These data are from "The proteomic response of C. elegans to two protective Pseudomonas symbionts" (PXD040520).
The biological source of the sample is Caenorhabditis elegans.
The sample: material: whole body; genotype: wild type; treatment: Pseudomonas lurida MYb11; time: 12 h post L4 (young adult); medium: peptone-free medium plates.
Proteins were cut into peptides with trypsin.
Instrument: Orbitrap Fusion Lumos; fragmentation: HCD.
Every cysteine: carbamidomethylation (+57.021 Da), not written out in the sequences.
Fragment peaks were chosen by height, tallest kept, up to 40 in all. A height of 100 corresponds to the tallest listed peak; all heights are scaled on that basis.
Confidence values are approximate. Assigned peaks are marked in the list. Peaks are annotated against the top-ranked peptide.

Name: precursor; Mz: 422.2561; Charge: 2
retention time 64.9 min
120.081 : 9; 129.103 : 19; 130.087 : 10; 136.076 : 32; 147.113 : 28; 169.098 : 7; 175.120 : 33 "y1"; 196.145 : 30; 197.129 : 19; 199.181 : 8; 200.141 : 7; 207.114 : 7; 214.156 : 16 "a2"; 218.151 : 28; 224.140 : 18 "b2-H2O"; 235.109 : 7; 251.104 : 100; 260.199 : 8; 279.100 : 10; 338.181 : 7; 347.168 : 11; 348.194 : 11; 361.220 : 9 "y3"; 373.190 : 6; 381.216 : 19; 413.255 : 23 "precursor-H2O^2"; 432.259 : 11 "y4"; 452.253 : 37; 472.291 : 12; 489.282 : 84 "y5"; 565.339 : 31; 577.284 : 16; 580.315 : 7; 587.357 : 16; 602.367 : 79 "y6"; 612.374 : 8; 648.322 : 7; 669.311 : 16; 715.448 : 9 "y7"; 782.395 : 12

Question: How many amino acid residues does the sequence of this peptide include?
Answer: It contains 8 residues.

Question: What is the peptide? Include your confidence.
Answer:
#1 QLLGASVR (95%)

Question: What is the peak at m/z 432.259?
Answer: The ion y4 accounts for m/z 432.259: the last 4 residues (ASVR), charge 1+.

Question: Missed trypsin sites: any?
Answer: Zero.